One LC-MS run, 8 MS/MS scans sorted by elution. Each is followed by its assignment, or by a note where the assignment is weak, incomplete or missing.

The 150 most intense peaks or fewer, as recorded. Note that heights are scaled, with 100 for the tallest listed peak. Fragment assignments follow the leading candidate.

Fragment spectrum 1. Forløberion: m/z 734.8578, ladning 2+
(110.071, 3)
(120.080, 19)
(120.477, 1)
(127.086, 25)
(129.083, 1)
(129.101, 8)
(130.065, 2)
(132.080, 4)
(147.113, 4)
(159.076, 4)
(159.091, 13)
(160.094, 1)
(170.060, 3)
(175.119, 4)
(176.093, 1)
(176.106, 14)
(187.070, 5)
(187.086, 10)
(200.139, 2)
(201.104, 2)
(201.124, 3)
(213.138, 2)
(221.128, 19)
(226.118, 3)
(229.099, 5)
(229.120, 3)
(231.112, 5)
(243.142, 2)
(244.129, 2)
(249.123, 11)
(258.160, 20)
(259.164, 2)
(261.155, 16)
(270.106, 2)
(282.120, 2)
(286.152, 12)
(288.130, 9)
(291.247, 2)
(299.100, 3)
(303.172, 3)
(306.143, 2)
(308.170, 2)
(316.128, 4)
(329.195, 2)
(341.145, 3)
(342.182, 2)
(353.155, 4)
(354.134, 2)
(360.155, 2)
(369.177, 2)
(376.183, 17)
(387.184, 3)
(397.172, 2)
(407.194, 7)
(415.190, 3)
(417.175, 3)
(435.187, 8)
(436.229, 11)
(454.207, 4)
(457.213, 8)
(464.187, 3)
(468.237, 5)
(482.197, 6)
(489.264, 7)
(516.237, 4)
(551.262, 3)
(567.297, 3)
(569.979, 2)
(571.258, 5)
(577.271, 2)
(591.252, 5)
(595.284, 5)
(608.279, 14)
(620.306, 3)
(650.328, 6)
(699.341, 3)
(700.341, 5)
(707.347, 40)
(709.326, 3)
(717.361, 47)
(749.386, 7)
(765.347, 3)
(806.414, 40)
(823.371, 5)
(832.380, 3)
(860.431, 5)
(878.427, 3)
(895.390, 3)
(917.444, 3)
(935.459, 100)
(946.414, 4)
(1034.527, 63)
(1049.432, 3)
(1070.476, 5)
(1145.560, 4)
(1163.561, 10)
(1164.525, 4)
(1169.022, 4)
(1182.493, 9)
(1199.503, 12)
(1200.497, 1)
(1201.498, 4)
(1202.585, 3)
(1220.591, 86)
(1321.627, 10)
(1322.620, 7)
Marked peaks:
y8+ 935.459
y11+ 1220.591
y9+ 1034.527
y7+ 806.414
y6+ 707.347
a2+ 221.128
imm F 120.080
y5+ 608.279
y4+ 436.229
b2+ 249.123
y12+ 1321.627
y10+ 1163.561
b3-H2O+ 288.130
b4+ 435.187
y12+ isotope 1322.620
a4+ 407.194
int GE 187.070
y5-NH3+ 591.252
y8++ 468.237
b2-H2O+ 231.112
y10-H2O+ 1145.560
y1+ 175.119
int TG 159.076
y8-H2O+ 917.444
y11-H2O+ 1202.585
b4-H2O+ 417.175
int EV 229.120
int EV-CO 201.124
b3+ 306.143
Candidates, best first:
1. FTGEVEVVD(+57.02)GGFR (confidence 75%)

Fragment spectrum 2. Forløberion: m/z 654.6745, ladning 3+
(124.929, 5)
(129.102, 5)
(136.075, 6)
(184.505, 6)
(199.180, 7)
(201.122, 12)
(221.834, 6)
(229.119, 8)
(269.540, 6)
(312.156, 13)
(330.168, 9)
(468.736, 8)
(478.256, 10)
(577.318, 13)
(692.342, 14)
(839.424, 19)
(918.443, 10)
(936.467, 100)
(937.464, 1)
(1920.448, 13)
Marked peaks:
y8+ 936.467
y7+ 839.424
y6+ 692.342
y5+ 577.318
b3-H2O+ 312.156
int SL 201.122
y8-H2O+ 918.443
y4+ 478.256
b3+ 330.168
y8++ 468.736
int LD 229.119
y1-H2O+ 129.102
y8+ isotope 937.464
Candidates, best first:
1. ESLILDLNQPFDVTETK (confidence 90%)

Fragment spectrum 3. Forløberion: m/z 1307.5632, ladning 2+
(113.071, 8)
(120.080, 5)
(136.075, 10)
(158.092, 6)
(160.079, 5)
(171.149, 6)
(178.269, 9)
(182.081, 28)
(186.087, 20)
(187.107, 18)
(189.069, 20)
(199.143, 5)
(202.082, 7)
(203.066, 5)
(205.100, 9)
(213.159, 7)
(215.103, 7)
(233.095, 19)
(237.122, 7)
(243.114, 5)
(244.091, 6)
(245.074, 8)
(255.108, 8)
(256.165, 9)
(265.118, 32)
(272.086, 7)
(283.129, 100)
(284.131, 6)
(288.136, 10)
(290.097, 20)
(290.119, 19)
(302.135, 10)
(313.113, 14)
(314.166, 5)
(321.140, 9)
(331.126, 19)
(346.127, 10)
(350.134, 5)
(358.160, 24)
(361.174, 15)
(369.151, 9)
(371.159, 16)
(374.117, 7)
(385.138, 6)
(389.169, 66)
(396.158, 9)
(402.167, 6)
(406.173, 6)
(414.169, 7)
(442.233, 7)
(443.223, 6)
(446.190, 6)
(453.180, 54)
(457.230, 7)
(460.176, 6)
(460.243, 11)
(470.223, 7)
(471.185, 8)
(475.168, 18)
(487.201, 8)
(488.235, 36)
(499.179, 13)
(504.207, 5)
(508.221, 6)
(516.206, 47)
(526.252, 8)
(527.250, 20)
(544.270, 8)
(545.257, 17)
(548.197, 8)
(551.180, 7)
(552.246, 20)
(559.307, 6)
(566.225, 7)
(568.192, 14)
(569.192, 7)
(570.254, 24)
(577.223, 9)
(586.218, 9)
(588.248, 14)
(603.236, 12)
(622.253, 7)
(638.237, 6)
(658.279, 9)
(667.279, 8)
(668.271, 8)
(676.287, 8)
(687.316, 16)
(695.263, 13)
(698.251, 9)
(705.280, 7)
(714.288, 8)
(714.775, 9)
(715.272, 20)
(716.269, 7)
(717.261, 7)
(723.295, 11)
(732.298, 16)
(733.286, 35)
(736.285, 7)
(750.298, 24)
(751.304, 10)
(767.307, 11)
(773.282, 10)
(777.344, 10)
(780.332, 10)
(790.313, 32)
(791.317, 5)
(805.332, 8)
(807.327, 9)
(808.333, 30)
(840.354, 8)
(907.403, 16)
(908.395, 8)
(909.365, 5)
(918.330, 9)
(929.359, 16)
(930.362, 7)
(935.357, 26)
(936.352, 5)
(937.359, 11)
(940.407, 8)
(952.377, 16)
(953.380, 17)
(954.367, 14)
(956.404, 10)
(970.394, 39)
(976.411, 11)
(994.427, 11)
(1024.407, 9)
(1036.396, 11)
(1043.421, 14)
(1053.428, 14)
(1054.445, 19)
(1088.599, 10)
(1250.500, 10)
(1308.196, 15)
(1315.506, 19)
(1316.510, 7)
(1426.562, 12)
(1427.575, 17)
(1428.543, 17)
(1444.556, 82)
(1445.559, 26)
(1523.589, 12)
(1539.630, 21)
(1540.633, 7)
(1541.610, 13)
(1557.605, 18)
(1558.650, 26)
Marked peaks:
y2+ 283.129
b13+ 1444.556
int VSSD 389.169
y4-H2O+ 453.180
b5+ 516.206
b9+ 970.394
b7-NH3+ 733.286
y2-H2O+ 265.118
b8-NH3+ 790.313
y1+ 182.081
b13+ isotope 1445.559
b7+ 750.298
y5+ 570.254
int DEI 358.160
b14-H2O+ 1539.630
int GM 189.069
int SSD 290.097
y5-H2O+ 552.246
b2+ 186.087
int MT 233.095
b12+ 1315.506
int SNE 331.126
int GMT 290.119
int TEDE 475.168
b14+ 1557.605
int VS 187.107
b13-H2O+ isotope 1427.575
b9-NH3+ 953.380
b9-H2O+ 952.377
b7-H2O+ 732.298
int SNE-H2O 313.113
b10-H2O+ 1053.428
b5-NH3+ 499.179
b6+ 603.236
b13-H2O+ 1426.562
int VGM 288.136
int SDV 302.135
int TED 346.127
imm Y 136.075
b7+ isotope 751.304
y3-H2O+ 396.158
int MT-CO 205.100
b8+ 807.327
int VVG 256.165
b4-H2O+ 369.151
b6-NH3+ 586.218
y4+ 471.185
int ED 245.074
int EDEI 487.201
y9-H2O+ 940.407
b3-H2O+ 255.108
int SSD-H2O 272.086
int DV 215.103
int IV 213.159
b14-H2O+ isotope 1540.633
b12+ isotope 1316.510
int EDE 374.117
int SN 202.082
int DEIV 457.230
y3+ 414.169
int VV-CO 171.149
y2+ isotope 284.131
a2+ 158.092
int NE 244.091
int SD 203.066
b8-NH3+ isotope 791.317
int VV 199.143
imm F 120.080
Candidates, best first:
1. NASNESFGYTEDEIVSSDVVGMTY (confidence 99%)

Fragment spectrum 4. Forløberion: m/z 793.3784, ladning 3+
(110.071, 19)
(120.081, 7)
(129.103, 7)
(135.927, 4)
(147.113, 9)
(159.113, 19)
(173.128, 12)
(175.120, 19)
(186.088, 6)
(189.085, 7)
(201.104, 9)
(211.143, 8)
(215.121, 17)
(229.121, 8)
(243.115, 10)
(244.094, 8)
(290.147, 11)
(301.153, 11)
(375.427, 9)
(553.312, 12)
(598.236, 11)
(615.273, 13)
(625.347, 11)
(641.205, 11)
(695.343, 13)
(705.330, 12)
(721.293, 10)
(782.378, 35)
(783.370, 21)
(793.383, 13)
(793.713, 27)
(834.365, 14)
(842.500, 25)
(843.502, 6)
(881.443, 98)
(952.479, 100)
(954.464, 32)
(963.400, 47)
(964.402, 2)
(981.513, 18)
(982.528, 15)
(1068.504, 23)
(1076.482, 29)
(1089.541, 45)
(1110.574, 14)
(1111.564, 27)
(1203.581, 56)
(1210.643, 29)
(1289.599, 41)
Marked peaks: -
Candidates, best first: no peptide assigned

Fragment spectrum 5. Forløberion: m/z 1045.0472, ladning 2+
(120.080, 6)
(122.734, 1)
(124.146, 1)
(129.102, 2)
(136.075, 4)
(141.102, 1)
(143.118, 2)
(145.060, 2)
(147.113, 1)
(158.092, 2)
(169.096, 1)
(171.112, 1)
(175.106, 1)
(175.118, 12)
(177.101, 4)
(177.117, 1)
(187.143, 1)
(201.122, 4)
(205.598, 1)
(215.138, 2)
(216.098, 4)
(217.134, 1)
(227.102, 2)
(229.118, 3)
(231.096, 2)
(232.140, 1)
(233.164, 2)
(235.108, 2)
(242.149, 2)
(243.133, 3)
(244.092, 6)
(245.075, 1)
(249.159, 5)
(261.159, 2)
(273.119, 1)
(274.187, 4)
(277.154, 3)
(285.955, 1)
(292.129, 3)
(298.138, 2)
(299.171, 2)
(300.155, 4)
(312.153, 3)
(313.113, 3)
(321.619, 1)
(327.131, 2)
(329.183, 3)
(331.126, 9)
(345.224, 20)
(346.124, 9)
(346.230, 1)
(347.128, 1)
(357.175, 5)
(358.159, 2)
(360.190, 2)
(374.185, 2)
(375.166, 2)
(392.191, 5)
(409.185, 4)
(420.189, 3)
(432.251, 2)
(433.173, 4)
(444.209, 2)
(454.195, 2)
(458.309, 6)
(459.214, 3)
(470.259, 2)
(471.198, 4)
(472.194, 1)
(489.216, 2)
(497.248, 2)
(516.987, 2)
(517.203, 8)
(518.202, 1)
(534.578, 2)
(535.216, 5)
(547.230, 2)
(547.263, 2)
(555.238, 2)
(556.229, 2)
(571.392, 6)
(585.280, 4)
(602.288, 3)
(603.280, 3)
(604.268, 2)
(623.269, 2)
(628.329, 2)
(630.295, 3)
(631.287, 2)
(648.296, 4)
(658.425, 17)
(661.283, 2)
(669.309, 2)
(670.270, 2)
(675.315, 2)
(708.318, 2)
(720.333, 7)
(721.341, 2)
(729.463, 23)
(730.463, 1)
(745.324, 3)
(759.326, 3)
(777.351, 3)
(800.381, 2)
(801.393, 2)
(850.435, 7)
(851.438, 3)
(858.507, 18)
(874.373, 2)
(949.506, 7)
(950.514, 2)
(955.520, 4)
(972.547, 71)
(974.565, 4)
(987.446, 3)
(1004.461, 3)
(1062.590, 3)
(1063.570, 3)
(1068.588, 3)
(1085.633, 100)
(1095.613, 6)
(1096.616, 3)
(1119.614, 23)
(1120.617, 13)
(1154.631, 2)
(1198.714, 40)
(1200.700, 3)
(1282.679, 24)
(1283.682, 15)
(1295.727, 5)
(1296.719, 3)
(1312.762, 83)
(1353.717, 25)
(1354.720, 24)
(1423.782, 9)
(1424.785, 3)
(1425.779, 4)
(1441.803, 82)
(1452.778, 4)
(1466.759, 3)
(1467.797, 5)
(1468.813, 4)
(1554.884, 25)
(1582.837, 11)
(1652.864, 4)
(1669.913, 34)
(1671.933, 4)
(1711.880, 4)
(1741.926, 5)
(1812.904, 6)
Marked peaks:
y10+ 1085.633
y12+ 1312.762
y13+ 1441.803
y9+ 972.547
y11+ 1198.714
y15+ 1669.913
y14+ 1554.884
y7+ 729.463
y3+ 345.224
y8+ 858.507
y6+ 658.425
y1+ 175.118
int SGAD 331.126
y13-H2O+ 1423.782
b6-H2O+ 517.203
imm F 120.080
y4+ 458.309
y5+ 571.392
int EN 244.092
int LEN 357.175
y12-NH3+ 1295.727
a5+ 392.191
b6+ 535.216
a2+ 177.101
y9-NH3+ 955.520
y13-H2O+ 2nd isotope 1425.779
y2+ 274.187
int SL 201.122
b7+ 648.296
int SGA 216.098
int ADL 300.155
b3+ 292.129
b10+ 1004.461
b7-H2O+ 630.295
b5+ 420.189
b10-NH3+ 987.446
y12-NH3+ isotope 1296.719
int DL 229.118
y13-H2O+ isotope 1424.785
b8-H2O+ 759.326
int LE 243.133
int DLE 358.159
int FS 235.108
int LENL 470.259
int LE-CO 215.138
int SG 145.060
int AV-CO 143.118
y1-NH3+ 158.092
int AV 171.112
b6-H2O+ isotope 518.202
y3+ isotope 346.230
y7+ isotope 730.463
Candidates, best first:
1. GFSGADLENLLNEASLIAVR (confidence 99%)

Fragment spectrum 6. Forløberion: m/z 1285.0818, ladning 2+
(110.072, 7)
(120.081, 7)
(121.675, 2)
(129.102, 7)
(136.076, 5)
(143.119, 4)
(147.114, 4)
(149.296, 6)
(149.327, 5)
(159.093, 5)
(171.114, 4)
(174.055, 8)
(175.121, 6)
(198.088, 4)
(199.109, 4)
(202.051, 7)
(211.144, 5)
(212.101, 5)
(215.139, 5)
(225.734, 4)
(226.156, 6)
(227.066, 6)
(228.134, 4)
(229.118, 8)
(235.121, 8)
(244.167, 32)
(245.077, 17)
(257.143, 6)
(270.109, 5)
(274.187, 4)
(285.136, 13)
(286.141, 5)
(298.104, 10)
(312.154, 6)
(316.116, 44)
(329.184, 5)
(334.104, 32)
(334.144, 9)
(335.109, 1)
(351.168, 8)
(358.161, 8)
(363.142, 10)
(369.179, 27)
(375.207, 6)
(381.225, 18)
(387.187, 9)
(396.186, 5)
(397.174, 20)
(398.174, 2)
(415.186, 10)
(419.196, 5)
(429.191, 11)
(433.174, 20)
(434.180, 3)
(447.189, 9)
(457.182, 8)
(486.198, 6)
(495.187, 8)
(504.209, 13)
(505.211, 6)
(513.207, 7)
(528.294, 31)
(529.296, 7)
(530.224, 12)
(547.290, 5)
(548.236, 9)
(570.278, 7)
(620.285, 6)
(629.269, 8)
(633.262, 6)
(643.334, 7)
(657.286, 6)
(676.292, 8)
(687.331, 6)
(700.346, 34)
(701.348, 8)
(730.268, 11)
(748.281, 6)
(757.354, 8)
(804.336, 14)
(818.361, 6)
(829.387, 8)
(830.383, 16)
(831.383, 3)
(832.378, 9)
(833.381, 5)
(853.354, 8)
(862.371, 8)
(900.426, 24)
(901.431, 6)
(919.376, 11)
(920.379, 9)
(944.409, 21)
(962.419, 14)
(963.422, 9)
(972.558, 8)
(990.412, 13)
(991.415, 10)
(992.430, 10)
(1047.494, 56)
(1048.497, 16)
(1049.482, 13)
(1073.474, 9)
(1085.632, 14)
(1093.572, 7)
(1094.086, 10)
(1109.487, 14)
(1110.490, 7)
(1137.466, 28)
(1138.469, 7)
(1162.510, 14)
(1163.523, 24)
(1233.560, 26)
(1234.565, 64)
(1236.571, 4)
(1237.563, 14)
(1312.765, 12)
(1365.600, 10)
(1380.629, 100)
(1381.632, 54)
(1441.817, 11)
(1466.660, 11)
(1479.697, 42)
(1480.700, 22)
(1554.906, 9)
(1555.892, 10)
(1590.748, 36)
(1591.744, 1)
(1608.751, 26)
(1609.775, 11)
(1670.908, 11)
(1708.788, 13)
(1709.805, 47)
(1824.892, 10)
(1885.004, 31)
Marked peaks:
y12+ 1380.629
y9+ 1047.494
y12+ isotope 1381.632
b3+ 316.116
y13+ 1479.697
y14-NH3+ 1590.748
y6+ 700.346
int W(+31.99)D 334.104
y2+ 244.167
y4+ 528.294
y11+ 1233.560
y8+ 900.426
y13+ isotope 1480.700
b8-H2O+ 944.409
b4-H2O+ 397.174
int VW(+31.99)D 433.174
y3+ 381.225
b2+ 245.077
y9+ isotope 1048.497
b8+ 962.419
y10+ 1162.510
y15+ 1708.788
int DAVW(+31.99) 504.209
int FH 285.136
b6-H2O+ 730.268
b4+ 415.186
b3-H2O+ 298.104
int FAD 334.144
int W(+31.99)DLT 548.236
int W(+31.99)DL 447.189
b8+ isotope 963.422
a4+ 387.187
int HP 235.121
int GDFH 457.182
y7+ 829.387
y6+ isotope 701.348
int DL 229.118
imm H 110.072
imm F 120.081
y1-H2O+ 129.102
y4+ isotope 529.296
int DAVW(+31.99) isotope 505.211
y2-H2O+ 226.156
y8+ isotope 901.431
b5+ 633.262
b6+ 748.281
int QVF 375.207
b2-H2O+ 227.066
int FH-CO 257.143
imm W 159.093
int TQV 329.184
int LT 215.139
int DAV 286.141
int QV 228.134
int AV-CO 143.119
y1+ 147.114
int AV 171.114
int VW(+31.99)D isotope 434.180
b4-H2O+ isotope 398.174
int W(+31.99)D isotope 335.109
y14-NH3+ isotope 1591.744
Candidates, best first:
1. EDAVW(+31.99)DLTQVFADFAEGDFHPK (confidence 90%)

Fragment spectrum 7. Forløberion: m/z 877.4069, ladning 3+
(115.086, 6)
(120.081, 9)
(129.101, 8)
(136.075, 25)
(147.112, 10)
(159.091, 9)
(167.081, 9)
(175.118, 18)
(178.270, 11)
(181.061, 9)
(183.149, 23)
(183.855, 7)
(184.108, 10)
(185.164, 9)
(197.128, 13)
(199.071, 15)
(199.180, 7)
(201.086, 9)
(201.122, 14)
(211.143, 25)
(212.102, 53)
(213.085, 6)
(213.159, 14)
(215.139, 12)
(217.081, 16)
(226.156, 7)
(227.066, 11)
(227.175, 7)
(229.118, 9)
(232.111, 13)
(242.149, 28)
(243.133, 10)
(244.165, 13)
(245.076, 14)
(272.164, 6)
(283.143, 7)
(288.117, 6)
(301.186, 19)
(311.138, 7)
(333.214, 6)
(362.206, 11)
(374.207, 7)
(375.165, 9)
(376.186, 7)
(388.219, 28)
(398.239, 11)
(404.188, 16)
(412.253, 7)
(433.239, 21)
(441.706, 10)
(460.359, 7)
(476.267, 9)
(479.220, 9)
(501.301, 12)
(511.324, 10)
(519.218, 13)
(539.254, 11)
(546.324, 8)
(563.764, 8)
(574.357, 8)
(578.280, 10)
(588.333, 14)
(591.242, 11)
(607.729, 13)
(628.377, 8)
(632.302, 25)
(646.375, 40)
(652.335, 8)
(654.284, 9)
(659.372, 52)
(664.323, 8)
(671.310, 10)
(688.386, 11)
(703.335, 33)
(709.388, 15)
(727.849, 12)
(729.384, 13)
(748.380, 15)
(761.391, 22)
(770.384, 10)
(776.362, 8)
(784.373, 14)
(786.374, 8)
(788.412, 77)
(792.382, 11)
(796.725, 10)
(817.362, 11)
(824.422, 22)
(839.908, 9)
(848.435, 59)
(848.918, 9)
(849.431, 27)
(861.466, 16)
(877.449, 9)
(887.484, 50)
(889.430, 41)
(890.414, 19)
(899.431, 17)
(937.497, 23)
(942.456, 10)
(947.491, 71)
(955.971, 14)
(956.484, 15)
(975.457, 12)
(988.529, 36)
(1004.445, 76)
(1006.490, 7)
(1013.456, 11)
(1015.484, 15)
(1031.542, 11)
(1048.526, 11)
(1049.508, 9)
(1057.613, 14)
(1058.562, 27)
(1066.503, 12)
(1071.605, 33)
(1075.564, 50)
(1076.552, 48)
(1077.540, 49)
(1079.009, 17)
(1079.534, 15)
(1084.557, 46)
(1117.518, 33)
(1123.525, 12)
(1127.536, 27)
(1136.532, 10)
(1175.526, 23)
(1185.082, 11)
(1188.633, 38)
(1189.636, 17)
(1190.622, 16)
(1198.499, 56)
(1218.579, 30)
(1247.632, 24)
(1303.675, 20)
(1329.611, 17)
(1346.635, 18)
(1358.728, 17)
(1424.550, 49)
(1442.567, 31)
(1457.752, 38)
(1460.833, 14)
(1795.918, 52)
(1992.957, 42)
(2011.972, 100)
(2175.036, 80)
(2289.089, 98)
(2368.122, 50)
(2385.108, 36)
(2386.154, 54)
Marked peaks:
y19+ 2011.972
y21+ 2289.089
y20+ 2175.036
y8+ 788.412
y22+ 2386.154
y7+ 659.372
y17+ 1795.918
y9+ 887.484
y22-H2O+ 2368.122
y11+ 1075.564
b12-H2O+ 1424.550
y12+ 1188.633
y10+ 988.529
b12+ 1442.567
y5-H2O++ 242.149
y4+ 388.219
imm Y 136.075
y13+ 1303.675
y3+ 301.186
y12+ isotope 1189.636
y20-H2O++ 1079.009
a2+ 217.081
y6+ 588.333
y18++ 955.971
b2+ 245.076
y2+ 244.165
y5+ 501.301
int PNYTD 591.242
y15++ 792.382
b2-H2O+ 227.066
y1+ 147.112
y21-NH3++ 1136.532
y16-H2O++ 839.908
y16++ 848.918
int PNY 375.165
y1-H2O+ 129.101
y13++ 652.335
y2-H2O+ 226.156
y19++ 1006.490
int EAS 288.117
Candidates, best first:
1. EDPNYTDVIELDLSTVEASLSGPK + a calcium ion in place of two protons (+37.947 Da) (site open) (confidence 90%)

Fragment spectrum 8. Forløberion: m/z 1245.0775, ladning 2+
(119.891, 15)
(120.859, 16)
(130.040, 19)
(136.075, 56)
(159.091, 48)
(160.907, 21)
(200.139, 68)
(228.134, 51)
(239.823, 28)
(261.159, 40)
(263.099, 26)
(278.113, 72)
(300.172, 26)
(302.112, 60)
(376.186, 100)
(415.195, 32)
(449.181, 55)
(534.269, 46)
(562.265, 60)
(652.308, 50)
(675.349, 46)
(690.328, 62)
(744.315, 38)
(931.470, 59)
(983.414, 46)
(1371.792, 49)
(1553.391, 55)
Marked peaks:
b3+ 376.186
b4+ 562.265
b7+ 931.470
imm Y 136.075
int FDW 449.181
imm W 159.091
a4+ 534.269
b5+ 675.349
b2+ 261.159
int DWL 415.195
Candidates, best first:
1. IFDWLQQQGNIDTNEMYNIF (confidence 85%)

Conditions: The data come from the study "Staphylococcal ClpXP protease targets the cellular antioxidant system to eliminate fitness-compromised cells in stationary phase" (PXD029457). Origin (species): Staphylococcus aureus. The enzyme used for digestion was trypsin. Instrument | Orbitrap Fusion Lumos.